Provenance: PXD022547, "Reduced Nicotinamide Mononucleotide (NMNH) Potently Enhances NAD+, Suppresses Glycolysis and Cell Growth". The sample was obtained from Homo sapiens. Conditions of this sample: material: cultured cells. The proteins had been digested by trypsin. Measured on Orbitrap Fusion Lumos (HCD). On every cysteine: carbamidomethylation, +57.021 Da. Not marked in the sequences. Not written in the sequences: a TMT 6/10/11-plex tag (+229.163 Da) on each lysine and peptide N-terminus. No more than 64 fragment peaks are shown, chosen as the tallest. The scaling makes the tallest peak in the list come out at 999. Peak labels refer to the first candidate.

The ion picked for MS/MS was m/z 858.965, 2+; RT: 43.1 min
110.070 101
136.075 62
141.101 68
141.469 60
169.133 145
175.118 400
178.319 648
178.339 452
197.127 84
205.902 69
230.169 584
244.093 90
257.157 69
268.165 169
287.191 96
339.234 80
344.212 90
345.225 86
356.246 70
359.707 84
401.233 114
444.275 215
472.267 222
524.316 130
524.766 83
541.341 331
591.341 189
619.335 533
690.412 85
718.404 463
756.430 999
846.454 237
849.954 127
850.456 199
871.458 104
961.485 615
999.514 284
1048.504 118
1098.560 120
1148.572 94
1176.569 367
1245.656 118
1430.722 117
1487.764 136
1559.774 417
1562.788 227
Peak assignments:
y1 +R 175.118
y3 +AV 345.225
y5 +PV 541.341
y7 +SQ 756.430
y8 +N[Deamidated] 871.458
y9 +Q 999.514
y11 +FV 1245.656
y14 +GGA 1430.722
b1 +G 287.191
b2 +G 344.212
b3 +G 401.233
b4 +A 472.267
b5 +F 619.335
b6 +V 718.404
b7 +Q 846.454
b8 +N[Deamidated] 961.485
b9 +S 1048.504
b10 +Q 1176.569
y2-NH3 257.157
y5-NH3 524.316
a4 444.275
a5 591.341
a6 690.412
precursor-H2O^2+ 849.954
precursor-NH3^2+ 850.456
int PV-CO 169.133
int PV 197.127
int QN[Deamidated] 244.093
int PVA 268.165
cleaved tag 230.169
Best match: GGGAFVQN[Deamidated]SQPVAVR (almost certain)
Modifications: deamidation on N8; Elemental formula: C72[13C]4H122N21[15N]O23; Intensity explained: 73%; Backbone bonds with an ion: 12 of 14; From protein: Kinesin-1 heavy chain (KIF5B, P33176); Location: 942-956; Organism: Homo sapiens